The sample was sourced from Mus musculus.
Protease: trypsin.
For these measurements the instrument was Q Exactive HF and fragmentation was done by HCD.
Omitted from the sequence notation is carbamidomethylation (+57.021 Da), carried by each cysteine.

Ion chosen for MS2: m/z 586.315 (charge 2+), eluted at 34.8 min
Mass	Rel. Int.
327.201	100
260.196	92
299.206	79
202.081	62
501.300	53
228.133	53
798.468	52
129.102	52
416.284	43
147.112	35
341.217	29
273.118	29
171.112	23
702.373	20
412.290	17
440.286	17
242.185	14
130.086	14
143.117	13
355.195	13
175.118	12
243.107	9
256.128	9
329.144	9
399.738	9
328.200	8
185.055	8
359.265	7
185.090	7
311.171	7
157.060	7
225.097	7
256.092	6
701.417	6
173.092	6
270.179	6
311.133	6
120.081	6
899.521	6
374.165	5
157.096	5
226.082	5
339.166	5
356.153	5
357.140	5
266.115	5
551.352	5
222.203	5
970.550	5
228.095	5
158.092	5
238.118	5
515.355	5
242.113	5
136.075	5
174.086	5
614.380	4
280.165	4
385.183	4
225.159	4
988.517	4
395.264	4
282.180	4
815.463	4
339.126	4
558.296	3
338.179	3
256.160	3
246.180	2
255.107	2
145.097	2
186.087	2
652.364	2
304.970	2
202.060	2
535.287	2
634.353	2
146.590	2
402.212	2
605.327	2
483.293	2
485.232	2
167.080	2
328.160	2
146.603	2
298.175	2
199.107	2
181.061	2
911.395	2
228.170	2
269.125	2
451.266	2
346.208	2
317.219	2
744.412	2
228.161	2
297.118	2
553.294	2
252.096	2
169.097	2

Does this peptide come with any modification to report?
None to report.

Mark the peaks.
y3-H2O = 299.206 | b2 = 202.081 | y5 = 501.300 | y8 = 798.468 | y1-H2O = 129.102 | y1 = 147.112 | b3 = 273.118 | y1-NH3 = 130.086 | internal-PSAV = 355.195 | internal-PSA = 256.128 | y8(2+) = 399.738 | b2-NH3 = 185.055 | b3-NH3 = 256.092 | y7 = 701.417 | y9 = 899.521 | b4 = 374.165 | b4-H2O = 356.153 | b4-NH3 = 357.140 | y10 = 970.550 | internal-PSA-H2O = 238.118 | a2 = 174.086 | y6 = 614.380 | internal-PSI-H2O = 280.165 | y2 = 246.180 | b3-H2O = 255.107 | y5-H2O = 483.293 | internal-PSI = 298.175 | y2-H2O = 228.170 | y3 = 317.219 | internal-PSIPSA = 553.294

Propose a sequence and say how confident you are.
SNATPSIPSAVK, probability 0.99

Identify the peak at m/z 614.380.
That peak, m/z 614.380, is y6: the last 6 residues (IPSAVK), charge 1+.

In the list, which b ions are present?
b2, b3 and b4.

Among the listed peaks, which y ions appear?
y1, y2, y3, y5, y6, y7, y8, y9 and y10.

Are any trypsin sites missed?
No.